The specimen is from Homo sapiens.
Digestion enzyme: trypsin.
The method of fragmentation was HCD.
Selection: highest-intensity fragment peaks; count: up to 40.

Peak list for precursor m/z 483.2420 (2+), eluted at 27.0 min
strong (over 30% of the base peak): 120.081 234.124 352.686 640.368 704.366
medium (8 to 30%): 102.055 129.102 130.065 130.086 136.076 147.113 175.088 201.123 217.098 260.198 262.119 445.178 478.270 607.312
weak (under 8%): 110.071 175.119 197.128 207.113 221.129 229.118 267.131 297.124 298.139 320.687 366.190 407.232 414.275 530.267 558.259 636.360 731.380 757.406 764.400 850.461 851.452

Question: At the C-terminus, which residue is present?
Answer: K = lysine.

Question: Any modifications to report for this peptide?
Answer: Yes, the peptide has oxidation on M6.

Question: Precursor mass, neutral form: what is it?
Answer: It comes to 964.469 Da, via (m/z − 1.00728) × 2.

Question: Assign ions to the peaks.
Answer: 102.055 = imm. E; 120.081 = imm. F; 129.102 = y1-H2O; 130.086 = y1-NH3; 147.113 = y1; 234.124 = a2; 260.198 = y2; 262.119 = b2; 298.139 = int. PEA; 320.687 = y6-CH4SO²⁺; 352.686 = y6²⁺; 407.232 = y3; 414.275 = y4-CH4SO; 445.178 = int. PEAM[Oxidation]; 478.270 = y4; 558.259 = int. PEAM[Oxidation]L; 607.312 = y5; 640.368 = y6-CH4SO; 704.366 = y6

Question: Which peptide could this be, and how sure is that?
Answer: NFPEAM[Oxidation]LK
Match probability: 0.99

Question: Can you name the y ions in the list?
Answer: y1, y2, y3, y4, y5 and y6.

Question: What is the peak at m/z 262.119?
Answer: m/z 262.119 is due to b2, that is, the first 2 residues (NF), charge 1+.

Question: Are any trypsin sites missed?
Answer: None were missed.

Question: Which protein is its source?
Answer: ATP-binding cassette sub-family A member 2 (ABCA2, Q9BZC7), residues 2302 to 2309.